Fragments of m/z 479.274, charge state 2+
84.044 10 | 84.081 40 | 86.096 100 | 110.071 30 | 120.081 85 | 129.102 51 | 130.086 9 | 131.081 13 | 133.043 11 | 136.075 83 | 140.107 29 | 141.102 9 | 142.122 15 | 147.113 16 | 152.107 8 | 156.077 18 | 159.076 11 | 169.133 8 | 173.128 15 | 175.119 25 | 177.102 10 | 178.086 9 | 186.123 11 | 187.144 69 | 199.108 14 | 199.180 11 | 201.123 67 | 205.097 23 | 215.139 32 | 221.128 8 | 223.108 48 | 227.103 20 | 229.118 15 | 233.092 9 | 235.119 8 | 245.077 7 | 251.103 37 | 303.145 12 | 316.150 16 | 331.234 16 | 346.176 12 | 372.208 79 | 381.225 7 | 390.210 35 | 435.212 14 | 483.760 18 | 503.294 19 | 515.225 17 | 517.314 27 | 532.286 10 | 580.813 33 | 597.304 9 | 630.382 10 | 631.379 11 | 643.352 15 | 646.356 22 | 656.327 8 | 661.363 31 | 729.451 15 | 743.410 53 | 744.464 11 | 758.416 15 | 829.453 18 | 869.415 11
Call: LTPEWK[+56.0262]K
Conf.: 90%
Modified residues: propionylation on K6
Bonds covered: 5 of 6
From protein: Protein disulfide-isomerase A6 (PDIA6, Q15084)
Protein positions: 61-67
Observed mass: 956.533 Da
Fragment matches: 147.11 y1, 331.23 y2, 517.31 y3, 646.36 y4, 743.41 y5, 372.21 y5^2, 215.14 b2, 129.10 y1-H2O, 130.09 y1-NH3, 187.14 a2, 597.30 int PEWK[+56.0262], 84.04 imm. E-H2O, 84.08 imm. K-NH3, 86.10 imm. L/I

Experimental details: Species listed for the study: Escherichia coli and Homo sapiens. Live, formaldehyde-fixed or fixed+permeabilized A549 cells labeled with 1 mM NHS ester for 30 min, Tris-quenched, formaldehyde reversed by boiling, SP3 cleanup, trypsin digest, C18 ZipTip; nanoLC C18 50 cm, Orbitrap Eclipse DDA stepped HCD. Experimental condition: strain: A549; material: cells; treatment: no fixation; dose: 1 mM labeling reagent; time: 30 min labeling; medium: Ham's F-12K with 10% FBS. Digested with trypsin. Measured on Orbitrap Eclipse (HCD).